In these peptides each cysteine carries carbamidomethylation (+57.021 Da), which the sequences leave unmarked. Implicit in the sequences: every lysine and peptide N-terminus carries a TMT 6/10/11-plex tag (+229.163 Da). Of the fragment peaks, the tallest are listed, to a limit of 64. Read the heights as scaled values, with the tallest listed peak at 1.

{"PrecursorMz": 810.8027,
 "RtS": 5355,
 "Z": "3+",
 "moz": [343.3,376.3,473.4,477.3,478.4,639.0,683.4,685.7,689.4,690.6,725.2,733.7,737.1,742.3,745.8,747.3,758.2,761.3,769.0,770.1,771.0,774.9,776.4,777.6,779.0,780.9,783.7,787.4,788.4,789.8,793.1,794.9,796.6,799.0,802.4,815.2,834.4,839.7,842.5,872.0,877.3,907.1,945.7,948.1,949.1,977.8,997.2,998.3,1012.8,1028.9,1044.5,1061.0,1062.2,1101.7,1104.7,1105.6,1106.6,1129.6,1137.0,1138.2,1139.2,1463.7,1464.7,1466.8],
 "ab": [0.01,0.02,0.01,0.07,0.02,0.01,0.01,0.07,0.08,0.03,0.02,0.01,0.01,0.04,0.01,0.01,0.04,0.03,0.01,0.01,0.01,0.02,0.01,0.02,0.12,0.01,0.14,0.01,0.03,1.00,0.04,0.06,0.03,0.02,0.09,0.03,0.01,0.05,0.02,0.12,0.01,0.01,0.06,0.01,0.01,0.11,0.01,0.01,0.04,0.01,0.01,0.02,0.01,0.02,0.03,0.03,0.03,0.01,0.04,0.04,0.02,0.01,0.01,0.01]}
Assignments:
m/z 477.3: y2
m/z 689.4: y4
m/z 802.4: y5
m/z 685.7: y8++
m/z 842.5: y11++
m/z 815.2: b10++
m/z 872.0: b11++
m/z 977.8: b13++
m/z 478.4: y2 iso1
m/z 690.6: y4 iso1
Possible sequences:
1. IM(ox)QEEGQPLKLPDTK, probability 0.99
PTMs: oxidation on M2
Molecular formula: C99[13C]12H187N22[15N]3O32S
Theoretical neutral mass: 2429.3808 Da
Precursor error: +2.2 ppm
Intensity explained: 22%
Bonds covered: 5 of 14
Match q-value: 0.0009
From protein: PAT complex subunit CCDC47 (CCDC47, Q96A33)
Organism: Homo sapiens
Precursor neutral mass: 2429.386 Da
Order not shown by the fragments: I1-E4, E5-Q7, P8-K10, P12-D13, T14-K15

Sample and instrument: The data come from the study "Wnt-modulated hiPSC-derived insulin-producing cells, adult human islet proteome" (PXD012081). The specimen is from Homo sapiens. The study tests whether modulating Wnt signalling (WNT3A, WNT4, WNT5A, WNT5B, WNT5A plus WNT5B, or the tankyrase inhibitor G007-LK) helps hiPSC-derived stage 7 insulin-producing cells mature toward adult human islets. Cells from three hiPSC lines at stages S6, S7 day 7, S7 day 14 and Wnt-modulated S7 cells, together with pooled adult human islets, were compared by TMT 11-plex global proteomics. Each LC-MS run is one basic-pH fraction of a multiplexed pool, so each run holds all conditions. The peptides result from digestion with trypsin. Acquisition details: instrument Orbitrap Fusion, fragmentation CID. The fragment scans are low resolution (about ±0.5 m/z).